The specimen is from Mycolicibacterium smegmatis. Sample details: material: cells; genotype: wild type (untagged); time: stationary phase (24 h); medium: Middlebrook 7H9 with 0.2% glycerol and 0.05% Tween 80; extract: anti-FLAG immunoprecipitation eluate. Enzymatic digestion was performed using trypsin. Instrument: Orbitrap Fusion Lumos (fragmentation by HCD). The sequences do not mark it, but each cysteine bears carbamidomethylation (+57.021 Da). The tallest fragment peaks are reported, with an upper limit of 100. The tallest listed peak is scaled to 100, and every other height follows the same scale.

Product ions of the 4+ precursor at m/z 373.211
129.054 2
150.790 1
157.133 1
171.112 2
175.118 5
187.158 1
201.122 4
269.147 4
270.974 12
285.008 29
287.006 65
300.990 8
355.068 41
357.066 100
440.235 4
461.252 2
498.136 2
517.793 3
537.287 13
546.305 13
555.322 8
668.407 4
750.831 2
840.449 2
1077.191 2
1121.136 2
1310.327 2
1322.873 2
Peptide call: IGDIGLLRDPGAHR
Match confidence: very likely
Other candidates: none in contention
Calculated mass: 1488.8161 Da | Backbone bonds with an ion: 7 of 13 | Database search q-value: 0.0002 | Taxon: Mycolicibacterium smegmatis | Order taken from the database: I1-G2, D3-I4, L7-D9, G11-H13
Peak assignments:
b2: 171.112
y1: 175.118
y5(2+): 269.147
y4: 440.235
y8(2+): 461.252
y9(2+): 517.793
y5: 537.287
y10(2+): 546.305